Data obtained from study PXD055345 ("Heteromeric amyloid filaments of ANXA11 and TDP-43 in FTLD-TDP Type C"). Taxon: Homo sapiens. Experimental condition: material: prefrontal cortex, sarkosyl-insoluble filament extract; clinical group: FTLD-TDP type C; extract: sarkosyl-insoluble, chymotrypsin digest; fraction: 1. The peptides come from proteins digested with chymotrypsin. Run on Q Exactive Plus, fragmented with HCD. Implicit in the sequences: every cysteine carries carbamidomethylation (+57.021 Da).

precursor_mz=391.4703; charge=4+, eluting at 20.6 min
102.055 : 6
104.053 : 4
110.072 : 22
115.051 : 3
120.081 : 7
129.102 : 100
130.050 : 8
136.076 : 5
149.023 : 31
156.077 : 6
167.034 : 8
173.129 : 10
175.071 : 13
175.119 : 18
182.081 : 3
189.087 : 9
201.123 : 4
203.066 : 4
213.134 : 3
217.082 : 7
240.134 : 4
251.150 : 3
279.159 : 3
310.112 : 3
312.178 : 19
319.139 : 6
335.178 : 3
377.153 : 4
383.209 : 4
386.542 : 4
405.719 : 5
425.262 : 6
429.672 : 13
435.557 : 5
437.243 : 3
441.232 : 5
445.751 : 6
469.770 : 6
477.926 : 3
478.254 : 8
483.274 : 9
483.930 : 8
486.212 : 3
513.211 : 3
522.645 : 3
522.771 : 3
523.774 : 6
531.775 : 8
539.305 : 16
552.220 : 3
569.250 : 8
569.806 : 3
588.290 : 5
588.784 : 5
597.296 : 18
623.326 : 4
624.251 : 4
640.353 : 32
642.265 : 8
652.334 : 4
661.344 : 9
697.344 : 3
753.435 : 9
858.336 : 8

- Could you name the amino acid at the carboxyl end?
  Arginine, R.

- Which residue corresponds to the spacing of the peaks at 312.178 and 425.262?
  Gap of 113.084 observed, consistent with residue mass 113.084 for leucine or isoleucine (L/I).

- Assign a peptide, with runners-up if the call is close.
  #1 IKKMGDHLTNLHR [99%]

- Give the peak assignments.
  y1+ 175.119; y2+ 312.178; y3+ 425.262; y3++ 213.134; y4+ 539.305; y5+ 640.353; y6+ 753.435; y7++ 445.751; y9++ 531.775; y10++ 597.296; y11++ 661.344; y11+++ 441.232; y12+++ 483.930; b7++ 405.719; b10++ 569.806; y5-NH3+ 623.326; y9-H2O++ 522.771; y10-H2O++ 588.290; y10-NH3++ 588.784; y11-H2O++ 652.334; GDH internal 310.112; imm(M) 104.053; imm(H) 110.072

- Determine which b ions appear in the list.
  b7 and b10.